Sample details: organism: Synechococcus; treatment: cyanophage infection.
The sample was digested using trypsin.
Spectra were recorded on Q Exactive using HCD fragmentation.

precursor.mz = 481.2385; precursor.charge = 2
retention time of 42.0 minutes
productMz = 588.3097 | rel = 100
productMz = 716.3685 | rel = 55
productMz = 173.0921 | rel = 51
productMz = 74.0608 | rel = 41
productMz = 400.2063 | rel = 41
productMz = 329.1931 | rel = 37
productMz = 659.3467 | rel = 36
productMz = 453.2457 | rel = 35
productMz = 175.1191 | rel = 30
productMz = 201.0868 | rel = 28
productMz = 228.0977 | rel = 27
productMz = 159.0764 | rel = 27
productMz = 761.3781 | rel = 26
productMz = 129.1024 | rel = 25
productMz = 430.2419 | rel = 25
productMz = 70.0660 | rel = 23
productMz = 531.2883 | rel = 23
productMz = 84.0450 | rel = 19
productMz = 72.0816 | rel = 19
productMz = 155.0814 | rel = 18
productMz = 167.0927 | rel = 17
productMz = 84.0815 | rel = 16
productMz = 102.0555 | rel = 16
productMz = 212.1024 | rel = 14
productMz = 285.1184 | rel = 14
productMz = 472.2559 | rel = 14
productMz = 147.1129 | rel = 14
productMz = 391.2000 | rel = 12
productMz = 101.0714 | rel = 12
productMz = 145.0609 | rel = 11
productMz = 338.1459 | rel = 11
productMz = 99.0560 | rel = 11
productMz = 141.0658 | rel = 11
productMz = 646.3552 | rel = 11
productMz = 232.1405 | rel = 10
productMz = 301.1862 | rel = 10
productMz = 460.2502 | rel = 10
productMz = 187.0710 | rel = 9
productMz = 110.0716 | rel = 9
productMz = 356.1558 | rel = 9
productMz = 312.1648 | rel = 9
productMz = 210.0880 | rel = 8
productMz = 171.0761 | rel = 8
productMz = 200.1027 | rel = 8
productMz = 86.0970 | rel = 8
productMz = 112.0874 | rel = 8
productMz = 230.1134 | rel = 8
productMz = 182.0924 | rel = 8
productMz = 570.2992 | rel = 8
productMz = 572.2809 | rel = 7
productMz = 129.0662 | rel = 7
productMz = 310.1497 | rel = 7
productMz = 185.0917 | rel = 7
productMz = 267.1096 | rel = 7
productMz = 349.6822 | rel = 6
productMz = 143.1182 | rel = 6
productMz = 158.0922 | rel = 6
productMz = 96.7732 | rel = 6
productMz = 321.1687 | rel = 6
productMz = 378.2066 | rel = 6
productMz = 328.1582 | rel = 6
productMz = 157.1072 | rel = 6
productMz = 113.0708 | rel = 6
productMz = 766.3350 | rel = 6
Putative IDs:
1) GSTGAGTTPGR 99%
Calculated mass: 960.4625 Da
Bond coverage: 9 of 10
Observed mass: 960.462 Da
Order taken from the database: G1-S2
Marked peaks:
productMz = 588.3097 | rel = 100 | ion = y6
productMz = 716.3685 | rel = 55 | ion = y8
productMz = 173.0921 | rel = 51 | ion = ?
productMz = 74.0608 | rel = 41 | ion = immonium T
productMz = 400.2063 | rel = 41 | ion = y9-H2O++
productMz = 329.1931 | rel = 37 | ion = y3
productMz = 659.3467 | rel = 36 | ion = y7
productMz = 453.2457 | rel = 35 | ion = ?
productMz = 175.1191 | rel = 30 | ion = y1
productMz = 201.0868 | rel = 28 | ion = ?
productMz = 228.0977 | rel = 27 | ion = b3-H2O
productMz = 159.0764 | rel = 27 | ion = internal TG
productMz = 761.3781 | rel = 26 | ion = ?
productMz = 129.1024 | rel = 25 | ion = ?
productMz = 430.2419 | rel = 25 | ion = y4
productMz = 70.0660 | rel = 23 | ion = immonium P
productMz = 531.2883 | rel = 23 | ion = y5
productMz = 84.0450 | rel = 19 | ion = ?
productMz = 72.0816 | rel = 19 | ion = ?
productMz = 155.0814 | rel = 18 | ion = internal PG
productMz = 167.0927 | rel = 17 | ion = ?
productMz = 84.0815 | rel = 16 | ion = ?
productMz = 102.0555 | rel = 16 | ion = ?
productMz = 212.1024 | rel = 14 | ion = internal TGA-H2O
productMz = 285.1184 | rel = 14 | ion = b4-H2O
productMz = 472.2559 | rel = 14 | ion = ?
productMz = 147.1129 | rel = 14 | ion = ?
productMz = 391.2000 | rel = 12 | ion = ?
productMz = 101.0714 | rel = 12 | ion = internal GA-CO
productMz = 145.0609 | rel = 11 | ion = b2
productMz = 338.1459 | rel = 11 | ion = ?
productMz = 99.0560 | rel = 11 | ion = ?
productMz = 141.0658 | rel = 11 | ion = internal TG-H2O
productMz = 646.3552 | rel = 11 | ion = ?
productMz = 232.1405 | rel = 10 | ion = y2
productMz = 301.1862 | rel = 10 | ion = ?
productMz = 460.2502 | rel = 10 | ion = ?
productMz = 187.0710 | rel = 9 | ion = ?
productMz = 110.0716 | rel = 9 | ion = ?
productMz = 356.1558 | rel = 9 | ion = b5-H2O
productMz = 312.1648 | rel = 9 | ion = y3-NH3
productMz = 210.0880 | rel = 8 | ion = ?
productMz = 171.0761 | rel = 8 | ion = ?
productMz = 200.1027 | rel = 8 | ion = ?
productMz = 86.0970 | rel = 8 | ion = ?
productMz = 112.0874 | rel = 8 | ion = immonium R-NH3
productMz = 230.1134 | rel = 8 | ion = internal TGA
productMz = 182.0924 | rel = 8 | ion = ?
productMz = 570.2992 | rel = 8 | ion = y6-H2O
productMz = 572.2809 | rel = 7 | ion = ?
productMz = 129.0662 | rel = 7 | ion = internal GA
productMz = 310.1497 | rel = 7 | ion = ?
productMz = 185.0917 | rel = 7 | ion = ?
productMz = 267.1096 | rel = 7 | ion = ?
productMz = 349.6822 | rel = 6 | ion = y8-H2O++
productMz = 143.1182 | rel = 6 | ion = ?
productMz = 158.0922 | rel = 6 | ion = y1-NH3
productMz = 96.7732 | rel = 6 | ion = ?
productMz = 321.1687 | rel = 6 | ion = y7-H2O++
productMz = 378.2066 | rel = 6 | ion = ?
productMz = 328.1582 | rel = 6 | ion = ?
productMz = 157.1072 | rel = 6 | ion = y1-H2O
productMz = 113.0708 | rel = 6 | ion = ?
productMz = 766.3350 | rel = 6 | ion = ?